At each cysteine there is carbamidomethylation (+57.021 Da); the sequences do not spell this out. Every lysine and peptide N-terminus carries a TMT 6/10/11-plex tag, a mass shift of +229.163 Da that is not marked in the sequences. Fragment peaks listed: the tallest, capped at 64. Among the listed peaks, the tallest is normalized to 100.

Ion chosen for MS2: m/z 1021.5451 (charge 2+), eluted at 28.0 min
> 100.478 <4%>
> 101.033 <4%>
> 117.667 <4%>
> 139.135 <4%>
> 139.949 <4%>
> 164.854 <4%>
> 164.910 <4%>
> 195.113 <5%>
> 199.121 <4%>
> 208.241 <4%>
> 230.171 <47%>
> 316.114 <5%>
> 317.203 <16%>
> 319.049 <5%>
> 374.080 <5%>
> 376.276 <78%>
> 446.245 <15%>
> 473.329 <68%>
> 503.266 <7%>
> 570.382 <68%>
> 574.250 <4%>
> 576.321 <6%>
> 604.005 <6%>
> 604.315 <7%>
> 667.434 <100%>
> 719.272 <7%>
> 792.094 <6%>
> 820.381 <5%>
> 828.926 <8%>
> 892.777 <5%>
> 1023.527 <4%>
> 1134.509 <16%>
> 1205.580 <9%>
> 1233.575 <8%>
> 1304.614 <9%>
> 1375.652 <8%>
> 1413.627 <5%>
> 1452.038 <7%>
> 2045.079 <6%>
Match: SEGTSEQEGVAAPPPK, near certain, 99%
Formula: C82[13C]8H146N20[15N]2O31; Monoisotopic mass: 2041.0733 Da; Source protein: Phosphatidylinositol 3,4,5-trisphosphate 5-phosphatase 2 (Inppl1, Q6P549); Position in protein: 964-979; Organism: Mus musculus; Observed mass: 2041.076 Da
Marked peaks: {"y4+": 667.434, "y1+": 376.276, "y2+": 473.329, "y3+": 570.382, "tag ion": 230.171, "b1+": 317.203, "b9+": 1134.509, "b2+": 446.245, "b11+": 1304.614, "a10+": 1205.580, "b12+": 1375.652, "b10+": 1233.575, "b3+": 503.266, "b4+": 604.315, "a4+": 576.321, "int(PP)": 195.113, "b6+": 820.381}

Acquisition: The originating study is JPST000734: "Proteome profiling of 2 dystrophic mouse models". Species sampled: Mus musculus. Recorded for this sample: strain: C57BL/6 background; material: tibialis anterior muscle; health: mixed: healthy and Duchenne muscular dystrophy models; time: 80 weeks of age; multiplexed genotypes: wild type, mdx, mdx52 (3 mice each); fraction: IEF fraction 32. The protease here was trypsin. These are HCD spectra acquired on Q Exactive.